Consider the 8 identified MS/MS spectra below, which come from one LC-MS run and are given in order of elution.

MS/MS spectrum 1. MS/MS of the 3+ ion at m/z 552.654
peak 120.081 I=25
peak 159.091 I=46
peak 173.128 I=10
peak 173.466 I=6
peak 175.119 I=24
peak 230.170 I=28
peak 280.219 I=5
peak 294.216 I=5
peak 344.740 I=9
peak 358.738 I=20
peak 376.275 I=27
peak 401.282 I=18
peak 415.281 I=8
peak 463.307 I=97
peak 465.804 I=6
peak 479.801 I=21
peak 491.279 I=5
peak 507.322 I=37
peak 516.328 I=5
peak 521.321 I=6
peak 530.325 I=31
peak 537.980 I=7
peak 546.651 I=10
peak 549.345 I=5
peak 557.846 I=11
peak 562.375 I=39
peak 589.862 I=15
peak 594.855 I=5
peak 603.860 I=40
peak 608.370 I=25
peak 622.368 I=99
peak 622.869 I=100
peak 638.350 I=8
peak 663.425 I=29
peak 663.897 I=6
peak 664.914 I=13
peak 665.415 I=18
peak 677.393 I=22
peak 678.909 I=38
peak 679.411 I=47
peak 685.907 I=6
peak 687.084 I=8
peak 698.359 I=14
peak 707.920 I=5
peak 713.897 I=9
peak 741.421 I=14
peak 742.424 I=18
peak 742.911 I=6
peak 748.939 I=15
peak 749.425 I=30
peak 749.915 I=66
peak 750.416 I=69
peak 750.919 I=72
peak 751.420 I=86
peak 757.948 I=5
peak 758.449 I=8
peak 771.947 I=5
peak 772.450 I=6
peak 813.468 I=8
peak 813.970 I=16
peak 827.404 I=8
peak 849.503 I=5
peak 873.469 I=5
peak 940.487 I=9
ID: [TMT6plex]-K[TMT6plex]ELETFFQR
Match probability: 99%
Taxon: Chaetomium thermophilum | Order not fixed by the main ion series: none
Fragment matches: 603.860 = b_6++; 530.325 = b_5++; 230.170 = whole tag; 120.081 = imm F; 175.119 = y_1+; 677.393 = b_7++; 479.801 = b_4++; 358.738 = b_2++; 741.421 = b_8++; 698.359 = y_5+; 546.651 = precursor-H2O+++; 940.487 = y_7+; 827.404 = y_6+; 415.281 = b_3++; 521.321 = b_5-H2O++; 594.855 = b_6-H2O++; 294.216 = b_1++

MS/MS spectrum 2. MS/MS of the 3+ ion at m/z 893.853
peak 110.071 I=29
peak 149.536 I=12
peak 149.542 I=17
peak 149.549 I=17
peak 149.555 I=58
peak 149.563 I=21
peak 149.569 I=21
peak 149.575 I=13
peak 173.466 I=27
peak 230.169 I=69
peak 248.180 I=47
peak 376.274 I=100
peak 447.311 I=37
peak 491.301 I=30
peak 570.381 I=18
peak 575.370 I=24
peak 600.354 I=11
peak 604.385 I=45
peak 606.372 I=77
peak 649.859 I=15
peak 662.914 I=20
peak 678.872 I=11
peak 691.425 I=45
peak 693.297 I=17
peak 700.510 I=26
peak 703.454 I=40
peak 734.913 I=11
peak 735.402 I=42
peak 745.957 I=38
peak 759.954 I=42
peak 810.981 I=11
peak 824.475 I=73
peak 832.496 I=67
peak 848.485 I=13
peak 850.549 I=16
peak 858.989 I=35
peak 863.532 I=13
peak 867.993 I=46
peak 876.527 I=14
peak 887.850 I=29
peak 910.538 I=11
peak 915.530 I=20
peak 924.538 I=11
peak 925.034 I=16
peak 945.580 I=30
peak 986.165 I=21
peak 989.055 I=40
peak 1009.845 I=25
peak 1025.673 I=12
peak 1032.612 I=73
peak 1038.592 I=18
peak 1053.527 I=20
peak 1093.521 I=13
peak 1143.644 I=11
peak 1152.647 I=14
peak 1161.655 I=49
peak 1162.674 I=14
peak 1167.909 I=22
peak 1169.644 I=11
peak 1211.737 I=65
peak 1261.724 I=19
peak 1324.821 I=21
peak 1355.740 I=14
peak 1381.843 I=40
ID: [TMT6plex]-LK[TMT6plex]PVEADIGHESIEVLDK[TMT6plex]
Match probability: 99%
Taxon: Chaetomium thermophilum | Order not fixed by the main ion series: L1-K2, P3-E5, A6-D7
Fragment matches: 376.274 = y_1+; 606.372 = b_7++; 824.475 = b_11++; 1032.612 = y_7+; 230.169 = whole tag; 832.496 = y_5+; 1211.737 = b_7+; 1161.655 = y_8+; 867.993 = b_12++; 691.425 = b_9++; 604.385 = y_3+; 759.954 = b_10++; 703.454 = y_4+; 989.055 = b_14++; 1381.843 = b_9+; 858.989 = b_12-H2O++; 491.301 = y_2+; 945.580 = y_6+; 887.850 = precursor-H2O+++; 110.071 = imm H; 700.510 = b_2+; 1324.821 = b_8+; 662.914 = b_8++; 915.530 = b_13-H2O++; 1038.592 = b_15++; 925.034 = b_13++ M+1; 649.859 = y_9++; 1355.740 = y_10+; 1152.647 = b_17++; 1025.673 = b_5+; 924.538 = b_13++; 734.913 = y_11++; 1143.644 = y_8-H2O+

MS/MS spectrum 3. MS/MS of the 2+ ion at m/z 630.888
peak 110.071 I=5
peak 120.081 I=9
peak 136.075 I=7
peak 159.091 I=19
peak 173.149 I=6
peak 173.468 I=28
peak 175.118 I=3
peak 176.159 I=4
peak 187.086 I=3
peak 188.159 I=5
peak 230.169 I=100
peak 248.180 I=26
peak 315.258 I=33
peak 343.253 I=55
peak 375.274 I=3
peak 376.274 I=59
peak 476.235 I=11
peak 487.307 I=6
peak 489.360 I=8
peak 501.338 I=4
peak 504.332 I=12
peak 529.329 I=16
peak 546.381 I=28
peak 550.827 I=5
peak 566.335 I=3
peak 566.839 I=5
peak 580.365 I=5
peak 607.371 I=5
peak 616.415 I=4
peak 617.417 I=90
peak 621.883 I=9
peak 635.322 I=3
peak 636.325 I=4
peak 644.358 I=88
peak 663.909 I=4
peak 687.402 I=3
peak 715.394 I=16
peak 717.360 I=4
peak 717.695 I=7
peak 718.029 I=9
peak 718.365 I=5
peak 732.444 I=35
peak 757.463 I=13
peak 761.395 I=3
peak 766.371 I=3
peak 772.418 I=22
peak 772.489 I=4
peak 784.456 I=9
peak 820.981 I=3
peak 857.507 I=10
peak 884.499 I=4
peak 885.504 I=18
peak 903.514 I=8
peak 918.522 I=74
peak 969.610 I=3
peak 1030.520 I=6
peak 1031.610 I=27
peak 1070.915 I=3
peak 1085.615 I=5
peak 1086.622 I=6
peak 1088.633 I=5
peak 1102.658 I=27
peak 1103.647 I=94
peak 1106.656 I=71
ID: [TMT6plex]-LWDAGIK[TMT6plex]
Match probability: 99%
Taxon: Chaetomium thermophilum | Order not fixed by the main ion series: none
Fragment matches: 230.169 = whole tag; 617.417 = y_4+; 644.358 = b_3+; 918.522 = y_6+; 376.274 = y_1+; 343.253 = b_1+; 732.444 = y_5+; 315.258 = a_1+; 546.381 = y_3+; 772.418 = b_5+; 159.091 = imm W; 885.504 = b_6+; 715.394 = b_4+; 529.329 = b_2+; 857.507 = a_6+; 621.883 = precursor-H2O++; 489.360 = y_2+; 501.338 = a_2+; 687.402 = a_4+

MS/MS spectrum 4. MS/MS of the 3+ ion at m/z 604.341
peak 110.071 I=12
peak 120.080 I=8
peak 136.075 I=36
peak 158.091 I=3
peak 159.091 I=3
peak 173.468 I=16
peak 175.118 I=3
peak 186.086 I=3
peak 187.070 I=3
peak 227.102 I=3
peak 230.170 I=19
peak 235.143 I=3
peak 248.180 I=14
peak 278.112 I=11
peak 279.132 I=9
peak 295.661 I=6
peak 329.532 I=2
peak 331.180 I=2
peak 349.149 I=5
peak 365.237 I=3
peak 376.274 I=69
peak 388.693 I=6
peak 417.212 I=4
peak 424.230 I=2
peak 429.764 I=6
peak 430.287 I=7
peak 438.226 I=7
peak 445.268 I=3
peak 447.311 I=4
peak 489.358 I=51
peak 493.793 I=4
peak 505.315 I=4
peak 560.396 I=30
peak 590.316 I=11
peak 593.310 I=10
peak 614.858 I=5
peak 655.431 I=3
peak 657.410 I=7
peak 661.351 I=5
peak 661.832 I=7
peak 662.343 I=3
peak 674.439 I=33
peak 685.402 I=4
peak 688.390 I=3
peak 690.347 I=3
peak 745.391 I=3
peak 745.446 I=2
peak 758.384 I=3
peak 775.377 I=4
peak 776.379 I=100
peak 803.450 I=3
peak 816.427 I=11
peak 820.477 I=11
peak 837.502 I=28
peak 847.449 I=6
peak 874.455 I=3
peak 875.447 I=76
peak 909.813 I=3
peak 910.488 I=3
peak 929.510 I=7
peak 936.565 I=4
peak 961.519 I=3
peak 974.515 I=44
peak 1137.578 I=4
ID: [TMT6plex]-SIC[Carbamidomethyl]ADVVYNAIK[TMT6plex]
Match probability: 99%
Taxon: Chaetomium thermophilum | Order not fixed by the main ion series: S1-I2
Fragment matches: 776.379 = b_5+; 875.447 = b_6+; 376.274 = y_1+; 489.358 = y_2+; 974.515 = b_7+; 136.075 = imm Y; 674.439 = y_4+; 560.396 = y_3+; 837.502 = y_5+; 230.170 = whole tag; 278.112 = internal YN; 820.477 = y_5-NH3+; 590.316 = b_3+; 657.410 = y_4-NH3+; 430.287 = b_2+; 847.449 = a_6+; 349.149 = internal YNA; 661.351 = b_4+; 936.565 = y_6+; 1137.578 = b_8+; 187.070 = internal AD; 158.091 = internal NA-CO; 186.086 = internal NA

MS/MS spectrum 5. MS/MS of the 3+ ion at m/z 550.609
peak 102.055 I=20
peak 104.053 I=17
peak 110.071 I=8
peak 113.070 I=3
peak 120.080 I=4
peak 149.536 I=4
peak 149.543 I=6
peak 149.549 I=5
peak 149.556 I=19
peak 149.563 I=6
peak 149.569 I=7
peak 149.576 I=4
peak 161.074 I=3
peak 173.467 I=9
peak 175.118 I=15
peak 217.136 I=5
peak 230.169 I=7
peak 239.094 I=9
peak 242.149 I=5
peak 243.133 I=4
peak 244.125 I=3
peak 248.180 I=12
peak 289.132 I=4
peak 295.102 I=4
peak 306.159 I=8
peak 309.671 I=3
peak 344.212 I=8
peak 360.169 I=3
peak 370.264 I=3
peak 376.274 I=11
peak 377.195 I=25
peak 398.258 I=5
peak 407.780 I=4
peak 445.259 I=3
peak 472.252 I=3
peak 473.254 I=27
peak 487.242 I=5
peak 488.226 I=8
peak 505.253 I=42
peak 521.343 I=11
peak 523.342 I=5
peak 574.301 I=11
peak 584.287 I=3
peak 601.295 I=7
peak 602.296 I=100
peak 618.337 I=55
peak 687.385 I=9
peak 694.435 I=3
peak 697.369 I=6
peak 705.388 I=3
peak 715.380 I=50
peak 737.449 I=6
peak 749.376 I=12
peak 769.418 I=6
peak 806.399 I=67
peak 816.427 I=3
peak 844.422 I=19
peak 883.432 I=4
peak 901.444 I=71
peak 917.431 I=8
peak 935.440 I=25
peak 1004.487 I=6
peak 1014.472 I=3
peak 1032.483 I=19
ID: [TMT6plex]-NEELEGMLQAMR
Match probability: 99%
Taxon: Chaetomium thermophilum | Order not fixed by the main ion series: none
Fragment matches: 602.296 = b_3+; 901.444 = b_6+; 806.399 = y_7+; 618.337 = y_5+; 715.380 = b_4+; 505.253 = y_4+; 473.254 = b_2+; 377.195 = y_3+; 935.440 = y_8+; 102.055 = imm E; 844.422 = b_5+; 1032.483 = b_7+; 104.053 = imm M; 175.118 = y_1+; 749.376 = y_6+; 574.301 = a_3+; 687.385 = a_4+; 917.431 = y_8-H2O+; 306.159 = y_2+; 344.212 = b_1+; 488.226 = y_4-NH3+; 230.169 = whole tag; 1004.487 = a_7+; 697.369 = b_4-H2O+; 242.149 = internal LQ; 487.242 = y_4-H2O+; 243.133 = internal EL; 289.132 = y_2-NH3+; 883.432 = b_6-H2O+; 1014.472 = b_7-H2O+; 360.169 = y_3-NH3+; 445.259 = a_2+; 584.287 = b_3-H2O+; 816.427 = a_5+; 309.671 = y_5++

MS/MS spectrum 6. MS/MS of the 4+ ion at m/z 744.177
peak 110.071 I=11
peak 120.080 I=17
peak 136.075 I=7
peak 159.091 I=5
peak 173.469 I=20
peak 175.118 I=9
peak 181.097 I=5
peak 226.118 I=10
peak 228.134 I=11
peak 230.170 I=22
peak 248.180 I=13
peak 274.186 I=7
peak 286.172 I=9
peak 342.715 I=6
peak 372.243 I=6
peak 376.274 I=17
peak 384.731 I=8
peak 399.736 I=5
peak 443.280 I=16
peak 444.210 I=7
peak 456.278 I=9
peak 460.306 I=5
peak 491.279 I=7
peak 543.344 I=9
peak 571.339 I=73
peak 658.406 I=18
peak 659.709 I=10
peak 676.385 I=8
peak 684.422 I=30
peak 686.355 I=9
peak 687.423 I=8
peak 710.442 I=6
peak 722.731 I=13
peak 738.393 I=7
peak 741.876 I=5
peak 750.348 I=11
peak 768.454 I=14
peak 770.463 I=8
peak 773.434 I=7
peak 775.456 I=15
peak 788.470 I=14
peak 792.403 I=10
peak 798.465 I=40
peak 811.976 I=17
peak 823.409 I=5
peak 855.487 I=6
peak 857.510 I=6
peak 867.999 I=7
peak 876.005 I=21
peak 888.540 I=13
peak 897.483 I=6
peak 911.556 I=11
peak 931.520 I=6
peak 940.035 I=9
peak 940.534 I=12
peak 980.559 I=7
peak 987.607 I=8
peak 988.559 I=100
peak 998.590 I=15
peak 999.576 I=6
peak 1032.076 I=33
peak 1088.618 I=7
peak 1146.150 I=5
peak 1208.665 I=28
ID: [TMT6plex]-AAAQINLSPQQGK[TMT6plex]PLTFSFIEVR
Match probability: 99%
Taxon: Chaetomium thermophilum | Order not fixed by the main ion series: A1-A2, G12-K13, P14-T16, F17-E21
Fragment matches: 988.559 = y_15++; 571.339 = b_4+; 798.465 = b_6+; 1032.076 = y_16++; 684.422 = b_5+; 1208.665 = y_10+; 230.170 = whole tag; 876.005 = y_13++; 811.976 = y_12++; 120.080 = imm F; 443.280 = b_3+; 768.454 = internal PQQGK[TMT6plex]; 940.534 = y_14++ M+1; 228.134 = internal IN; 911.556 = b_7+; 226.118 = internal PQ; 543.344 = a_4+; 940.035 = y_14++; 175.118 = y_1+; 274.186 = y_2+; 1088.618 = y_17++; 372.243 = b_2+; 931.520 = y_14-NH3++; 897.483 = y_7+

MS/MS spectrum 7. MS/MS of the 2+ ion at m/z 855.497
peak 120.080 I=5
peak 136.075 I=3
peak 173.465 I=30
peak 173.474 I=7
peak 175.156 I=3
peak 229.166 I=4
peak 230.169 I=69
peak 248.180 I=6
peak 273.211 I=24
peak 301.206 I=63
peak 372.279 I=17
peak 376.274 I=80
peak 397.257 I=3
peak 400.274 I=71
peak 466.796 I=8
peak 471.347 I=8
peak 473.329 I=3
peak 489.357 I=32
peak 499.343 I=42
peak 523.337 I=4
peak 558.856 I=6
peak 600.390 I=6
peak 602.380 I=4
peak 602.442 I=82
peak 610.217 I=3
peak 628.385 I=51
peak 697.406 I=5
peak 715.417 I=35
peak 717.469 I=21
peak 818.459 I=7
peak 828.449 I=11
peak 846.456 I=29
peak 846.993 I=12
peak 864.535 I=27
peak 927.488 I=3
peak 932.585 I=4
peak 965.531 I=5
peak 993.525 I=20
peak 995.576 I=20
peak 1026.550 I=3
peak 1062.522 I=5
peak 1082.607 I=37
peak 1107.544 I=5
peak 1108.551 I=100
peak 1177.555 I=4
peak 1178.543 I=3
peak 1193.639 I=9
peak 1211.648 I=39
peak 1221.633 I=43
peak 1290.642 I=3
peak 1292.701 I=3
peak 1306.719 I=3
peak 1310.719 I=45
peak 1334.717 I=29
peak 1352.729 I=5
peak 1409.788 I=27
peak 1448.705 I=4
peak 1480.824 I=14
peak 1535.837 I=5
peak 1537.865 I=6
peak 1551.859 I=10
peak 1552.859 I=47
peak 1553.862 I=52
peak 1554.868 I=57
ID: [TMT6plex]-AVVESMFDLIK[TMT6plex]
Match probability: 99%
Taxon: Chaetomium thermophilum | Order not fixed by the main ion series: none
Fragment matches: 1108.551 = b_8+; 602.442 = y_3+; 376.274 = y_1+; 400.274 = b_2+; 230.169 = whole tag; 301.206 = b_1+; 628.385 = b_4+; 1310.719 = y_9+; 1221.633 = b_9+; 499.343 = b_3+; 1211.648 = y_8+; 1082.607 = y_7+; 715.417 = b_5+; 489.357 = y_2+; 846.456 = b_6+; 1334.717 = b_10+; 1409.788 = y_10+; 864.535 = y_5+; 273.211 = a_1+; 717.469 = y_4+; 995.576 = y_6+; 993.525 = b_7+; 372.279 = a_2+; 828.449 = b_6-H2O+; 1193.639 = y_8-H2O+; 471.347 = a_3+; 818.459 = a_6+; 600.390 = a_4+; 697.406 = b_5-H2O+; 965.531 = a_7+; 120.080 = imm F; 1306.719 = a_10+; 1292.701 = y_9-H2O+
Likely co-fragmented peptide: [TMT6plex]-RLPPPAALASAIDDIC[Carbamidomethyl]ELAVSR/3 at m/z 855.47, with 932.585 = b_7+; 1062.522 = y_9+; 1177.555 = y_10+; 1448.705 = y_13+

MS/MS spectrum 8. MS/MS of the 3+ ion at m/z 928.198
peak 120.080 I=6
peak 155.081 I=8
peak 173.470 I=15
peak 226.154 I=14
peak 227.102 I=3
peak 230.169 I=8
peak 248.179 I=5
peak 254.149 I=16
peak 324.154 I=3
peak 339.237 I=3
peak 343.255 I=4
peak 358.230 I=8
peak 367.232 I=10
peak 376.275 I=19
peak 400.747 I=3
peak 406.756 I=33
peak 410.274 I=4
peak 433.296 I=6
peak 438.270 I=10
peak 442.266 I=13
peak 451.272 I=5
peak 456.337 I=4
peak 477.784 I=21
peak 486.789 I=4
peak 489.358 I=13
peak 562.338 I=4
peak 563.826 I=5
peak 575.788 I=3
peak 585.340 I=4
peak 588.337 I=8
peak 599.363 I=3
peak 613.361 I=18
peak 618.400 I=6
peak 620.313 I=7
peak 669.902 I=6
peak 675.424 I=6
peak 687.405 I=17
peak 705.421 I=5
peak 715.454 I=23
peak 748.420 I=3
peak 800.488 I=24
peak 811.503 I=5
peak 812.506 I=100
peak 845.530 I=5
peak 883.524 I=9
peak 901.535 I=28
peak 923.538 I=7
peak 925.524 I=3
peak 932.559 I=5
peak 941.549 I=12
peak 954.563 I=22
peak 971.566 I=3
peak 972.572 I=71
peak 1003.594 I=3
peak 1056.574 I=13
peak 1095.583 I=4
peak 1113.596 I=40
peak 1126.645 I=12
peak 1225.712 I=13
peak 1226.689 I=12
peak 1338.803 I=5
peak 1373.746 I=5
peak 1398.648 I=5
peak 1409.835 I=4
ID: [TMT6plex]-MLNVITAPGVLAFLGDEPPELK[TMT6plex]
Match probability: 99%
Taxon: Chaetomium thermophilum | Order not fixed by the main ion series: M1-N3, P8-G9
Fragment matches: 812.506 = y_5+; 972.572 = b_7+; 1113.596 = y_8+; 406.756 = y_5++; 901.535 = b_6+; 800.488 = b_5+; 715.454 = y_4+; 954.563 = b_7-H2O+; 376.275 = y_1+; 687.405 = b_4+; 254.149 = internal PGV; 1056.574 = y_7+; 1225.712 = b_10+; 489.358 = y_2+; 1126.645 = b_9+; 1226.689 = y_9+; 941.549 = y_6+; 438.270 = internal PGVLA; 367.232 = internal PGVL; 883.524 = b_6-H2O+; 358.230 = y_4++; 230.169 = whole tag; 155.081 = internal PG; 588.337 = b_3+; 923.538 = y_6-H2O+; 618.400 = y_3+; 120.080 = imm F; 1373.746 = y_10+; 1338.803 = b_11+; 585.340 = internal PGVLAF; 1095.583 = y_8-H2O+; 1409.835 = b_12+; 324.154 = internal EPP; 227.102 = internal EP

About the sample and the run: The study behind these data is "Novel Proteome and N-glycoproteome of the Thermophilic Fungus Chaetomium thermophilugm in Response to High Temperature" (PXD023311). Source organism: Thermochaetoides thermophila. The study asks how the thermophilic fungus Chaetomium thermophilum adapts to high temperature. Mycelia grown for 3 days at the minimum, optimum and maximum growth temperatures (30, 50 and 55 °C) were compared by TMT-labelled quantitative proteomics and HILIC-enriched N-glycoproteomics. Sample conditions: strain: CGMCC 3.17990; material: mycelium; medium: CCM medium; time: 3 days growth; temperature: 30, 50 and 55 °C mixed in one TMT set; fraction: 14. Proteins were proteolysed with trypsin. Mass spectrometer Q Exactive Plus, fragmentation HCD.